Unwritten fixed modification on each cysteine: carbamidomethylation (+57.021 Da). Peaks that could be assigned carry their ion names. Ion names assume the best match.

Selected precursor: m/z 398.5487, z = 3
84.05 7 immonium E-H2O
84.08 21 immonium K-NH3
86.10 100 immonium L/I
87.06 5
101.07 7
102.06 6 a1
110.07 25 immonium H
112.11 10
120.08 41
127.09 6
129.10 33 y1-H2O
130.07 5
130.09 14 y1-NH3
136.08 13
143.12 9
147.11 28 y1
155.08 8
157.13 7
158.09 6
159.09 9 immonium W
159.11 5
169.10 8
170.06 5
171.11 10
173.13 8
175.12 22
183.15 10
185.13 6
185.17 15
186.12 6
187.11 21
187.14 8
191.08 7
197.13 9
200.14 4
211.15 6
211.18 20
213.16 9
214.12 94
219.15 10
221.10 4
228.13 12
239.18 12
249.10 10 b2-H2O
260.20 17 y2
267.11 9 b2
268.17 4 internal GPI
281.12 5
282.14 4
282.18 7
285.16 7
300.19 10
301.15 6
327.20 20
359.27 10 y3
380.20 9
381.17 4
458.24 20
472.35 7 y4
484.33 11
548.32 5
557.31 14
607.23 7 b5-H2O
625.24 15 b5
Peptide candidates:
1. EHWDGPIVLK [very high, 99%]
PTMs: none; Formula: C56H84N14O15; Calculated mass: 1192.6241 Da; Error: +0.2 ppm; Backbone bonds with an ion: 6 of 9; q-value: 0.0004; Protein: Lactate 2-monooxygenase (SRIMR7_36960, A0ABY3ZBR5); Precursor neutral mass: 1192.624 Da

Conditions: Sample source (organism): Streptomyces rimosus subsp. rimosus. Experimental condition: material: cells. Proteins were proteolysed with trypsin. MS instrument: Q Exactive HF. The software merged each recognised isotope cluster into one peak at charge 1.